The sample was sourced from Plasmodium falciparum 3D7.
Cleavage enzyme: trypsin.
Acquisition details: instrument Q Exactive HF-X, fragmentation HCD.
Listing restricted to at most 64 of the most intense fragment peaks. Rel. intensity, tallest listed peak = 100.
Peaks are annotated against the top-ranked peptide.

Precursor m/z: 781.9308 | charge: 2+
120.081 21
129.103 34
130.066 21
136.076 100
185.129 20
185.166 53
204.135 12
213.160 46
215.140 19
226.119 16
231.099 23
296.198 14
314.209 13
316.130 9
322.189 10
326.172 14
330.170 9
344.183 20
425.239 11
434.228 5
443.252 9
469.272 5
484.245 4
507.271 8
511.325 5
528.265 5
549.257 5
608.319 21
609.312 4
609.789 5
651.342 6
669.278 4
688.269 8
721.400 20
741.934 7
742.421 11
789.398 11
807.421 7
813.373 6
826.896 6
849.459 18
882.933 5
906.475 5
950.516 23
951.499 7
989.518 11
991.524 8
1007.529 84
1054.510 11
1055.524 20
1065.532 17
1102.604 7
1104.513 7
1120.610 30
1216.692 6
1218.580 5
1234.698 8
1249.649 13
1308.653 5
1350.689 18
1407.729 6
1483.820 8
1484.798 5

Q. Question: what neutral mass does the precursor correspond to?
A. 1561.847 Da, i.e. (m/z − 1.00728) × 2.

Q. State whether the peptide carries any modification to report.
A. No modification to report.

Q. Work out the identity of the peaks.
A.
  322.189 y2 +FR
  507.271 y4 +NA
  608.319 y5 +T
  721.400 y6 +I
  849.459 y7 +Q
  425.239 y7 2+
  950.516 y8 +T
  1007.529 y9 +G
  1120.610 y10 +L
  1249.649 y11 +E
  1350.689 y12 +T
  213.160 b2 +VL
  314.209 b3 +T
  443.252 b4 +E
  989.518 y9-H2O
  1102.604 y10-H2O
  296.198 b3-H2O
  185.166 a2
  215.140 int. LT
  231.099 int. TE
  326.172 int. LTE-H2O
  344.183 int. LTE
  120.081 immonium F

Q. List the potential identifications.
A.
- VLTELGTQITNAFR [0.99]

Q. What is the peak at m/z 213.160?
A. The ion b2 accounts for m/z 213.160: the first 2 residues (VL), charge 1+.

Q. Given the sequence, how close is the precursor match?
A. The calculated m/z equals 781.9305; accordingly, the error equals +0.4 ppm.

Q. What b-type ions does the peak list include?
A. b2, b3 and b4.

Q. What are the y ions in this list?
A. y2, y4, y5, y6, y7, y8, y9, y10, y11 and y12.